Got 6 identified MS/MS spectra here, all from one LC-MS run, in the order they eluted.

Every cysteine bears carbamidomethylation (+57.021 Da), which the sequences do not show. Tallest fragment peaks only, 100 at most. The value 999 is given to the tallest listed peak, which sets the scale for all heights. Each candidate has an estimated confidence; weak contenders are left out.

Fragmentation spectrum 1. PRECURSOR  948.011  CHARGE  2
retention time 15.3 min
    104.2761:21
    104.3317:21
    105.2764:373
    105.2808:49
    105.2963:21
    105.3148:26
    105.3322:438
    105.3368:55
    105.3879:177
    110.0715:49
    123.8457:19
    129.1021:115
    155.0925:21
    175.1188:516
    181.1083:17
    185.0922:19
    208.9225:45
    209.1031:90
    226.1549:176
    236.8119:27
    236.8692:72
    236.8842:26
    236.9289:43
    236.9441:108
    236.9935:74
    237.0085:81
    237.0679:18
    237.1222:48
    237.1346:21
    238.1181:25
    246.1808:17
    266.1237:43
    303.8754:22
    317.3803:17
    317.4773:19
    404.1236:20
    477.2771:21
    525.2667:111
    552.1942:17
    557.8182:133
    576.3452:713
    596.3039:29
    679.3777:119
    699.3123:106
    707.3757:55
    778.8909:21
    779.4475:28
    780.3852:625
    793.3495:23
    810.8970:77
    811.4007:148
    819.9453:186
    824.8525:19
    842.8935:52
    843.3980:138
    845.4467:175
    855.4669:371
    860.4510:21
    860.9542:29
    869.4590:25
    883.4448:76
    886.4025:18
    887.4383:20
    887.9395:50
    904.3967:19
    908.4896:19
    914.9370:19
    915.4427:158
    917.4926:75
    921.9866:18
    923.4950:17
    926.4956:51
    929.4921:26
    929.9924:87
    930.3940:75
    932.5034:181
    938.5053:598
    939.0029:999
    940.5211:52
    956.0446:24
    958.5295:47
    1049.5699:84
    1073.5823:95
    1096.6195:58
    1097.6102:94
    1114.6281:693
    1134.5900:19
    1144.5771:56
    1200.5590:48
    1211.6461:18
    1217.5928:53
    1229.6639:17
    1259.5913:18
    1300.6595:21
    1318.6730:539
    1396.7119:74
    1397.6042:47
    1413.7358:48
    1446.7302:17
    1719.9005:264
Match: SPAPKPSDLRPGDVSSKR isolated at M+1
Match confidence: 99%
Bonds covered: 9 of 17 | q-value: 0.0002 | Measured neutral mass: 1894.007 Da (M+1 peak)
Fragment assignments:
y_1	175.1188
b_2	185.0922
internal PK	226.1549
b_3-H2O	238.1181
y_4	477.2771
internal PKPSD	525.2667
y_10²⁺	557.8182
y_5	576.3452
y_13²⁺	707.3757
b_8	780.3852
y_15²⁺	819.9453
y_8	845.4467
y_16²⁺	855.4669
b_17²⁺	860.4510
b_17²⁺ M+1	860.9542
precursor-H2O²⁺	938.5053
precursor-NH3²⁺	939.0029
b_10	1049.5699
y_10-H2O	1096.6195
y_10-NH3	1097.6102
y_10	1114.6281
y_11-H2O	1211.6461
y_11	1229.6639
b_13-H2O	1300.6595
b_13	1318.6730
y_13-NH3	1396.7119
y_13	1413.7358
b_17	1719.9005

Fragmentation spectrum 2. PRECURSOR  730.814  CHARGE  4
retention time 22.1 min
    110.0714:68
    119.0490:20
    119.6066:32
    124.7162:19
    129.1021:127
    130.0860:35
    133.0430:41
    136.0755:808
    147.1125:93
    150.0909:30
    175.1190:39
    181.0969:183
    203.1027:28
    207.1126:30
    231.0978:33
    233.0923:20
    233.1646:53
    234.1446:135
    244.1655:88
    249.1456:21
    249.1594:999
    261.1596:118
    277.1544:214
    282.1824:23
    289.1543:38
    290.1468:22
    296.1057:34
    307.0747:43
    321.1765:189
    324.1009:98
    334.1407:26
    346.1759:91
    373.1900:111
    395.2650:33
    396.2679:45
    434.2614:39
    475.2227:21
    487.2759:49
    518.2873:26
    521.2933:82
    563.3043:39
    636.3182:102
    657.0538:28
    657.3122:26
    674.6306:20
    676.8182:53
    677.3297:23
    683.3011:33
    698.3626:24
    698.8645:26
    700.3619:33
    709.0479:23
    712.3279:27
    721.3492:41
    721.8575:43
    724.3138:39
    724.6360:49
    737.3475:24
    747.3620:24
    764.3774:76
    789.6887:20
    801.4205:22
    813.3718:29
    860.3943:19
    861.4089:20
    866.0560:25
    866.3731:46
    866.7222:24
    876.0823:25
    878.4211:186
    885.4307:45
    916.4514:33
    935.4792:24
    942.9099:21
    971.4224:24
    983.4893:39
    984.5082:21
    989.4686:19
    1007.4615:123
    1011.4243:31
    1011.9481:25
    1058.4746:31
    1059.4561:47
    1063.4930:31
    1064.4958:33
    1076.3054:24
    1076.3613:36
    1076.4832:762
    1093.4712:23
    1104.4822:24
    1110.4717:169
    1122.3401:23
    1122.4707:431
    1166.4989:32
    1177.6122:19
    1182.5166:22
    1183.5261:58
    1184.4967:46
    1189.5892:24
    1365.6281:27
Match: YCTETSGVHGDSPYGSGTM[+15.9949]DTHSLESK isolated at M+1
Match confidence: 90%
Bonds covered: 13 of 26 | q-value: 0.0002 | Measured neutral mass: 2919.227 Da (M+1 peak)
Fragment assignments:
imm H	110.0714
y_1-H2O	129.1021
y_1-NH3	130.0860
imm C(cam)	133.0430
imm Y	136.0755
y_1	147.1125
y_2	234.1446
a_2	296.1057
b_2	324.1009
y_5	563.3043
y_19³⁺	674.6306
y_13²⁺	683.3011
y_6	700.3619
y_7	801.4205
y_15²⁺	813.3718
y_25³⁺	866.0560
y_8	916.4514
y_18²⁺	942.9099
y_19²⁺	1011.4243
y_9	1063.4930
y_9 M+1	1064.4958
y_23²⁺	1183.5261
y_13	1365.6281

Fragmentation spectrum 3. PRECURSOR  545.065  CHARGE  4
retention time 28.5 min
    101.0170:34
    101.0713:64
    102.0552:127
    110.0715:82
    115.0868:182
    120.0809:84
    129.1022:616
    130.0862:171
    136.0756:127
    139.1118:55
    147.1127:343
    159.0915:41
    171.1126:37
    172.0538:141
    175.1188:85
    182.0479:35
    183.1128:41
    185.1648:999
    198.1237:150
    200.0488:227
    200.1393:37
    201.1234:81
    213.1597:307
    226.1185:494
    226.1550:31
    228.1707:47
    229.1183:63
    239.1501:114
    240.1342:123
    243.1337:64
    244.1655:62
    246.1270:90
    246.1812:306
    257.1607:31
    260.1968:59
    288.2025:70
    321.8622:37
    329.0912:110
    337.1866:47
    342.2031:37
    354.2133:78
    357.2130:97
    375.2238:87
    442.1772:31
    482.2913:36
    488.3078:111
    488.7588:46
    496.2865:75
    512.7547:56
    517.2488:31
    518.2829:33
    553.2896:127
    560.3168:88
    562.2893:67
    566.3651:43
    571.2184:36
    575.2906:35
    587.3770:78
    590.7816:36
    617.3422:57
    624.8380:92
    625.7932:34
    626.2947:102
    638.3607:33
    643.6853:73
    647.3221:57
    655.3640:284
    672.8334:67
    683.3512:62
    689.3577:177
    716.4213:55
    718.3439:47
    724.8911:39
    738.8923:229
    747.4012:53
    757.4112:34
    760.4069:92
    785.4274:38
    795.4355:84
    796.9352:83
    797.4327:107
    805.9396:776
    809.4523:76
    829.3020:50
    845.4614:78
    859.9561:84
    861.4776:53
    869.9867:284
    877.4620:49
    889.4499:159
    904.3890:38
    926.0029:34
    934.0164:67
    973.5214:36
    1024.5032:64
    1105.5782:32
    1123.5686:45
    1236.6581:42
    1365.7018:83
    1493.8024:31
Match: IVPQKPSRTPVQEEVIEVK isolated at M+1
Match confidence: 99%
Bonds covered: 13 of 18 | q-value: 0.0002 | Measured neutral mass: 2176.231 Da (M+1 peak)
Fragment assignments:
imm Q	101.0713
imm E	102.0552
y_1-H2O	129.1022
y_1-NH3	130.0862
y_1	147.1127
a_2	185.1648
internal PQ-CO	198.1237
internal EV-CO	201.1234
b_2	213.1597
internal PQ	226.1185
internal KP	226.1550
y_2-H2O	228.1707
internal EV	229.1183
internal IE	243.1337
y_2	246.1812
internal QK	257.1607
internal EVI	342.2031
internal PQK	354.2133
y_3-H2O	357.2130
y_3	375.2238
y_4	488.3078
b_5	566.3651
y_5	587.3770
internal PSRTPV	638.3607
y_17³⁺	655.3640
y_6	716.4213
y_13²⁺	757.4112
b_14²⁺	795.4355
y_14-H2O²⁺	796.9352
y_14-NH3²⁺	797.4327
y_14²⁺	805.9396
y_7	845.4614
y_15-NH3²⁺	861.4776
y_15²⁺	869.9867
y_16²⁺	934.0164
y_8	973.5214

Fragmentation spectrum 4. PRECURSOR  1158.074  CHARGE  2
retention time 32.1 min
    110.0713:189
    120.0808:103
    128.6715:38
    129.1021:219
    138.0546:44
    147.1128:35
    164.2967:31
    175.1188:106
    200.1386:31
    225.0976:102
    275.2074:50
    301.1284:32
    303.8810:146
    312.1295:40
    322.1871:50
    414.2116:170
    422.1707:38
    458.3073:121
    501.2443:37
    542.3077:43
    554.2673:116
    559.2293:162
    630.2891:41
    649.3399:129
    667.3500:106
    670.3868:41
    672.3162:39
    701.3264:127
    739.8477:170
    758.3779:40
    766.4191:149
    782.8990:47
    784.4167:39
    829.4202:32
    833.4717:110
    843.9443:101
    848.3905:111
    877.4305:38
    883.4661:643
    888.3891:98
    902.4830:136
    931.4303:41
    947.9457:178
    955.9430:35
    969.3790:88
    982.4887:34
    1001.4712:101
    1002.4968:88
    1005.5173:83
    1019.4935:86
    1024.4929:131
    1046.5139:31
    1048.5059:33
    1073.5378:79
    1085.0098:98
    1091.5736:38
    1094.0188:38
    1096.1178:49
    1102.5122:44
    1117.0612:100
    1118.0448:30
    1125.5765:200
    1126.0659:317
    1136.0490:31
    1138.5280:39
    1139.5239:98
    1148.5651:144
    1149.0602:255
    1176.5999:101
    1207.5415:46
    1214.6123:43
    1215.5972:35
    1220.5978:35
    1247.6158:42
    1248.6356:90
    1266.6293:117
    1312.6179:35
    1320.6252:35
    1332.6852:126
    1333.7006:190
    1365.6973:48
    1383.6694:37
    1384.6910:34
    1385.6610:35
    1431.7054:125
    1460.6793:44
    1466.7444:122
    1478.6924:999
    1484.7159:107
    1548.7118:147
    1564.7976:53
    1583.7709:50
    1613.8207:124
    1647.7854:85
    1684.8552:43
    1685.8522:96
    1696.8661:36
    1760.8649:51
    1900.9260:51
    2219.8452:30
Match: SHSNKLVTDCVAAM[+15.9949]NPDAVLR isolated at M+1
Match confidence: 99%
Bonds covered: 12 of 20 | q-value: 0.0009 | Measured neutral mass: 2314.133 Da (M+1 peak)
Fragment assignments:
imm H	110.0713
y_1	175.1188
b_2	225.0976
b_3	312.1295
y_4	458.3073
b_5	554.2673
b_6-H2O	649.3399
b_6	667.3500
y_6	670.3868
b_7	766.4191
b_9	982.4887
y_9	1002.4968
y_10	1073.5378
precursor-H2O²⁺	1148.5651
precursor-NH3²⁺	1149.0602
b_12	1312.6179
b_13	1383.6694
y_14-CH4SO	1484.7159
y_14	1548.7118
y_15-CH4SO	1583.7709
y_15	1647.7854
y_16-CH4SO	1696.8661
y_16	1760.8649

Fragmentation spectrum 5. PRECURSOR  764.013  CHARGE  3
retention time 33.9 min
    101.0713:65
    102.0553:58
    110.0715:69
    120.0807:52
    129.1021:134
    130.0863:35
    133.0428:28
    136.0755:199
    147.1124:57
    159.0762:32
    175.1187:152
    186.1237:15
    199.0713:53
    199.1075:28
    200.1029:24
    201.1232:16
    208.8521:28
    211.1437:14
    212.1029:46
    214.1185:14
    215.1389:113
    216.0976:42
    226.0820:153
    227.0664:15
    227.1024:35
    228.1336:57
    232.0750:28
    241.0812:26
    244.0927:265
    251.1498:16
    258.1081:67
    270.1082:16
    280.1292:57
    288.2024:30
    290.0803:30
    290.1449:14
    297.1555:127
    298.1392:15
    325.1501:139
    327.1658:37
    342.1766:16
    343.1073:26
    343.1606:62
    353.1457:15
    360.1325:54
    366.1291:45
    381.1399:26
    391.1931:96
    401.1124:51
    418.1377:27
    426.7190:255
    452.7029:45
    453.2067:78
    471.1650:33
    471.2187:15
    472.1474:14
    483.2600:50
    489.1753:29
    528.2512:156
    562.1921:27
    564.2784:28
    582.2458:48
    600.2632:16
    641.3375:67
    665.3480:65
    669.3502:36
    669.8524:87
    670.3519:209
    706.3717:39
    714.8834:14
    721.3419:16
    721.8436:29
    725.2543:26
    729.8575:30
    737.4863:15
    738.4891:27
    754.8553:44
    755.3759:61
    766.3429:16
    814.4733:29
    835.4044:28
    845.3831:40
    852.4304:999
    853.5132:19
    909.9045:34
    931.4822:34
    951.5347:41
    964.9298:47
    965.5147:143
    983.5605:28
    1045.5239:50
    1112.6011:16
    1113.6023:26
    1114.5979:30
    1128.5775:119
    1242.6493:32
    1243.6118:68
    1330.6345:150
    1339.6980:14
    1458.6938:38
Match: ENVQECAQSDYLPNIHSER isolated at M+1
Match confidence: 99%
Bonds covered: 15 of 18 | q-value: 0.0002 | Measured neutral mass: 2289.017 Da (M+1 peak)
Fragment assignments:
imm Q	101.0713
a_1	102.0553
imm H	110.0715
imm C(cam)	133.0428
imm Y	136.0755
y_1	175.1187
internal NV-CO	186.1237
internal AQ	200.1029
internal LP	211.1437
internal PN	212.1029
internal NV	214.1185
a_2	216.0976
b_2-H2O	226.0820
b_2-NH3	227.0664
internal VQ	228.1336
internal CA	232.0750
b_2	244.0927
internal IH	251.1498
internal QE	258.1081
internal EC	290.0803
b_3-H2O	325.1501
internal NVQ	342.1766
b_3	343.1606
internal CAQ	360.1325
internal SDY	366.1291
y_3	391.1931
internal QEC	418.1377
y_7²⁺	426.7190
b_4-H2O	453.2067
b_4	471.2187
y_8²⁺	483.2600
internal QECA	489.1753
y_4	528.2512
b_5-H2O	582.2458
b_5	600.2632
y_5	641.3375
y_12-NH3²⁺	721.3419
y_12-NH3²⁺ M+1	721.8436
y_12²⁺	729.8575
y_6	755.3759
y_7-NH3	835.4044
y_14²⁺	845.3831
y_7	852.4304
y_15²⁺	909.9045
y_16-H2O²⁺	964.9298
y_8	965.5147
y_9	1128.5775
y_10	1243.6118
y_11	1330.6345
y_12	1458.6938

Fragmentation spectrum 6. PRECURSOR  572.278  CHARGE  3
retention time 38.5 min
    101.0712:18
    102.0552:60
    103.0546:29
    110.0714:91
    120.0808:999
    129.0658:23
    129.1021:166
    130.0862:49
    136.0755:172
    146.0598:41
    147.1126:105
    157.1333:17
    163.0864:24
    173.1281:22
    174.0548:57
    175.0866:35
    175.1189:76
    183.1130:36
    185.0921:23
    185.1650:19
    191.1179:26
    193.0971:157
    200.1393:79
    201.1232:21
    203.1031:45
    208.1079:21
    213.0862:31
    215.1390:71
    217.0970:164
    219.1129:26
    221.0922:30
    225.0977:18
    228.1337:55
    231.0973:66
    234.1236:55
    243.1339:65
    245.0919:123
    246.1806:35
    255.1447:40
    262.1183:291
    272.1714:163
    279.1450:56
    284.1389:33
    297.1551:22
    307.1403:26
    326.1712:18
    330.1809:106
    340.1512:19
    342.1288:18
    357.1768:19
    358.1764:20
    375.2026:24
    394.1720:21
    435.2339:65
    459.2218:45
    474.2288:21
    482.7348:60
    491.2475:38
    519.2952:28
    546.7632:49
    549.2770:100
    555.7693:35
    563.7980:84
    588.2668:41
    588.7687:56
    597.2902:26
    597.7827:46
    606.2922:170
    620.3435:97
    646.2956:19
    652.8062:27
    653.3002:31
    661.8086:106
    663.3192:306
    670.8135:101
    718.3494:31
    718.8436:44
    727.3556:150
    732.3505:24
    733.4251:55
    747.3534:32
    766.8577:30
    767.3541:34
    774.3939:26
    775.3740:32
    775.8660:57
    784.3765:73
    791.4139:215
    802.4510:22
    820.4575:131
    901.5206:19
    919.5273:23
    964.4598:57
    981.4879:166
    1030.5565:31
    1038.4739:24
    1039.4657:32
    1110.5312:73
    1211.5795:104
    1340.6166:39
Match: FNLETEW[+3.9949]KNNYPR
Match confidence: 90%
Bonds covered: 12 of 12 | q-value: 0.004 | Measured neutral mass: 1713.812 Da
Fragment assignments:
imm E	102.0552
imm F	120.0808
imm Y	136.0755
y_1	175.1189
internal NL-CO	200.1393
internal ET-CO	203.1031
internal ET-H2O	213.0862
internal LE-CO	215.1390
internal NL	228.1337
internal ET	231.0973
a_2	234.1236
internal LE	243.1339
b_2-NH3	245.0919
y_2-NH3	255.1447
b_2	262.1183
y_2	272.1714
internal NLE	357.1768
b_3-NH3	358.1764
b_3	375.2026
y_3	435.2339
y_7-NH3²⁺	482.7348
y_7²⁺	491.2475
y_8-H2O²⁺	546.7632
y_4	549.2770
y_8²⁺	555.7693
b_5-NH3	588.2668
y_9-H2O²⁺	597.2902
y_9-NH3²⁺	597.7827
y_9²⁺	606.2922
y_5-NH3	646.2956
y_10-H2O²⁺	661.8086
y_5	663.3192
y_10²⁺	670.8135
y_11-H2O²⁺	718.3494
y_11-NH3²⁺	718.8436
y_11²⁺	727.3556
y_6-NH3	774.3939
y_12-H2O²⁺	775.3740
y_12-NH3²⁺	775.8660
y_12²⁺	784.3765
y_6	791.4139
y_7-NH3	964.4598
y_7	981.4879
y_8	1110.5312
y_9	1211.5795
y_10	1340.6166

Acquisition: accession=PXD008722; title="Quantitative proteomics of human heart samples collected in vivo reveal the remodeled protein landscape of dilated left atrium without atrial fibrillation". Sample from Homo sapiens. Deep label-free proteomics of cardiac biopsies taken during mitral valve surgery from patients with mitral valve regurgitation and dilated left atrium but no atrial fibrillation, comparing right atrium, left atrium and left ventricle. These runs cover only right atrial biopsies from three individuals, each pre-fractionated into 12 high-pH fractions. Cleaved with trypsin. The instrument was Q Exactive, and the fragmentation method was HCD.